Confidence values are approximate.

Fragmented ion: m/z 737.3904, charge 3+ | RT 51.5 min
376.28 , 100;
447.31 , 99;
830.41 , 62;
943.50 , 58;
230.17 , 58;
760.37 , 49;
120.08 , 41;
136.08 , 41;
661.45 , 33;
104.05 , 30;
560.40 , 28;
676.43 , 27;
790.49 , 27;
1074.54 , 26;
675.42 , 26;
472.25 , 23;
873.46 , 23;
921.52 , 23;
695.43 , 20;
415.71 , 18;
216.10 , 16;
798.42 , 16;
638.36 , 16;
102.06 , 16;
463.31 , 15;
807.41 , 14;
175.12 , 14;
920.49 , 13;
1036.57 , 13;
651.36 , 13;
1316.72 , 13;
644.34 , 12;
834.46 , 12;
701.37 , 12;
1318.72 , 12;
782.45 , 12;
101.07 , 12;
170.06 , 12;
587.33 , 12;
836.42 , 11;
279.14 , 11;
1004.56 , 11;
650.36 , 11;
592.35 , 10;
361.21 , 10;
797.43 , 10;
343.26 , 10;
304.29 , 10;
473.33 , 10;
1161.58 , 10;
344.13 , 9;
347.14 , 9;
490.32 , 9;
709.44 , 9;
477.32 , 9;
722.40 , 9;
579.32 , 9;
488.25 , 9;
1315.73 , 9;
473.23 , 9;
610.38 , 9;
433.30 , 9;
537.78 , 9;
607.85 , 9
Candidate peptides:
#1 [TMT6plex]-EEVNELMSQMETLAK[TMT6plex] (firm)
Modifications: a TMT 6/10/11-plex tag on the N-terminus and a TMT 6/10/11-plex tag on K15; Share of listed intensity explained: 49%; Backbone bonds with an ion: 13 of 14; Protein: GRIP and coiled-coil domain-containing protein 2 (Gcc2, D3ZZL9)
Peak identities: 101.07 [imm Q], 102.06 [imm E], 104.05 [imm M], 216.10 [internal SQ], 230.17 [intact tag], 347.14 [internal MSQ], 376.28 [y1], 447.31 [y2], 488.25 [b2], 560.40 [y3], 587.33 [b3], 661.45 [y4], 701.37 [b4], 790.49 [y5], 830.41 [b5], 921.52 [y6], 943.50 [b6], 1074.54 [b7], 1161.58 [b8]
Further peaks fit a co-eluting peptide: [TMT6plex]-MFAAFPTTK[TMT6plex], charge 2, m/z 736.42; its peaks: 477.32 [y2], 579.32 [b3], 650.36 [b4], 675.42 [y4], 797.43 [b5]

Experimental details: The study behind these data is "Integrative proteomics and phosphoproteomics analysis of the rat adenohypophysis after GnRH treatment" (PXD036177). The material is from Rattus norvegicus. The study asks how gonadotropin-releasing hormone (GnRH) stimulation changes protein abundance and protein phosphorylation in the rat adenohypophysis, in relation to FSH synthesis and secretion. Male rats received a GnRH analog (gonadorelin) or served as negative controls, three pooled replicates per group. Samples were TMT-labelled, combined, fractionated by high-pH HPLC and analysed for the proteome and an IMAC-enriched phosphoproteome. The protease here was trypsin. Instrument: Q Exactive HF, HCD.